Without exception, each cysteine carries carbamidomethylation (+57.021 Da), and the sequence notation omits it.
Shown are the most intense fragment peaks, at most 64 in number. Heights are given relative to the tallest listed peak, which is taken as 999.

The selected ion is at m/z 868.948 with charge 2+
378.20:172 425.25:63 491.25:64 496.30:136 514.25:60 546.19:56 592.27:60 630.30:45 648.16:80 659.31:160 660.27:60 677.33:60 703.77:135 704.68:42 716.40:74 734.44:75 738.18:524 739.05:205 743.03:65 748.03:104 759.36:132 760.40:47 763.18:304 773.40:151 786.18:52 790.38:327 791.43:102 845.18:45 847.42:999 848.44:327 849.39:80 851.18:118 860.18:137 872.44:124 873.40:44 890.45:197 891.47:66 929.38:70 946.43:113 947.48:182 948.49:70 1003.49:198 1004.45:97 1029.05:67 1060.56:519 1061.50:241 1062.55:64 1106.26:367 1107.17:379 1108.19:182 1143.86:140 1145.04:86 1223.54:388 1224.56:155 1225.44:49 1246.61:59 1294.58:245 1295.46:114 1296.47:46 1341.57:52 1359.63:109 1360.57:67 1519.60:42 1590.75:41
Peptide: ELSIAYGGVGPTTICAK (very strong, 99%)
Modified residues: only the fixed ones | Molecular formula: C76H125N19O25S | Calculated mass: 1735.8815 Da | Cleavages seen: 13 of 16 | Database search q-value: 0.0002 | Precursor neutral mass: 1735.881 Da
Assignments: 378.20 = y3, 425.25 = b4-H2O, 491.25 = y4, 496.30 = b5-H2O, 514.25 = b5, 592.27 = y5, 659.31 = b6-H2O, 677.33 = b6, 716.40 = b7-H2O, 734.44 = b7, 748.03 = y15 2+, 773.40 = b8-H2O or y7-NH3, 790.38 = y7, 847.42 = y8, 848.44 = y8 isotope, 860.18 = parent-H2O 2+, 872.44 = b9-H2O, 873.40 = b9-H2O isotope, 890.45 = b9, 891.47 = b9 isotope, 946.43 = y9, 947.48 = b10, 948.49 = b10 isotope, 1003.49 = y10, 1004.45 = y10 isotope, 1060.56 = y11, 1061.50 = y11 isotope, 1223.54 = y12, 1224.56 = y12 isotope, 1246.61 = b13, 1294.58 = y13, 1295.46 = y13 isotope, 1341.57 = b14-H2O, 1359.63 = b14, 1360.57 = b14 isotope, 1519.60 = b15, 1590.75 = b16

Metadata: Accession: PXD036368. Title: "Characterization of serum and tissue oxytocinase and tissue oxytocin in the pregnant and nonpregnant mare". The sample was sourced from Equus caballus. Protease: trypsin. The instrument was Orbitrap Fusion. Low-resolution MS/MS; allow 0.5 m/z on fragment masses.